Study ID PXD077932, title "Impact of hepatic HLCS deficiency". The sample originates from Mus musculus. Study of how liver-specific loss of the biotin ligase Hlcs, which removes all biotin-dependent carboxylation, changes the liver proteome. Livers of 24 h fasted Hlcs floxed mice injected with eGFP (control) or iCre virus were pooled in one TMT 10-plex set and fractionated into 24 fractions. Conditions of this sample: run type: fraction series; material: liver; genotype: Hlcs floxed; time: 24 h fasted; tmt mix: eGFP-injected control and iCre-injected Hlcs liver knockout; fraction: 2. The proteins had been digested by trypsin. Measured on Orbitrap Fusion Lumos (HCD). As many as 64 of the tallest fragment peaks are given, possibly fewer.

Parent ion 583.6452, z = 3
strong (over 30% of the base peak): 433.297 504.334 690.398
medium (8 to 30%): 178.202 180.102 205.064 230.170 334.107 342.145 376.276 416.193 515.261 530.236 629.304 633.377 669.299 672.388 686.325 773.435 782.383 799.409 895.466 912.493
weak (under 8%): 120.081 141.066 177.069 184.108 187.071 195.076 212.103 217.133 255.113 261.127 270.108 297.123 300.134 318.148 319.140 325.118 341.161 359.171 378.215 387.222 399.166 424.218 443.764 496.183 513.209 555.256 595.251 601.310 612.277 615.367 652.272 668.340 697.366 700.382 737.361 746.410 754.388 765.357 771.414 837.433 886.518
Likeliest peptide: NPFGNVGLLM(+15.99)GEAGK(+229.16)
Chance of being right: 99%
Close rivals: none in contention
Mods: oxidation on M10 and a TMT 6/10/11-plex tag on K15 | Theoretical neutral mass: 1747.9130 Da | Precursor mass error: +0.4 ppm | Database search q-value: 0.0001 | Protein: Very long-chain specific acyl-CoA dehydrogenase, mitochondrial (Acadvl, P50544) | Location: 494-508 | Protein's organism: Mus musculus | Precursor neutral mass: 1747.914 Da
Explained peaks:
504.334 y3
433.297 y2
690.398 y5
782.383 b8-NH3
686.325 b7
773.435 y6-CH4SO
799.409 b8
376.276 y1
230.170 intact tag
669.299 b7-NH3
633.377 y4
205.064 internal-M(+15.99)G
416.193 b4
515.261 internal-PFGNV
912.493 b9
334.107 internal-M(+15.99)GE
342.145 b3-NH3
895.466 b9-NH3
629.304 b6
672.388 y5-H2O
530.236 b5
513.209 b5-NH3
120.081 F immonium
771.414 a8
612.277 b6-NH3
341.161 b3-H2O
837.433 y6
359.171 b3
615.367 y4-H2O
187.071 internal-GE
212.103 b2
261.127 internal-LM(+15.99)
886.518 y7-CH4SO
177.069 internal-M(+15.99)G-CO
195.076 b2-NH3
399.166 b4-NH3
318.148 internal-LM(+15.99)G
319.140 internal-FGN
601.310 a6
184.108 a2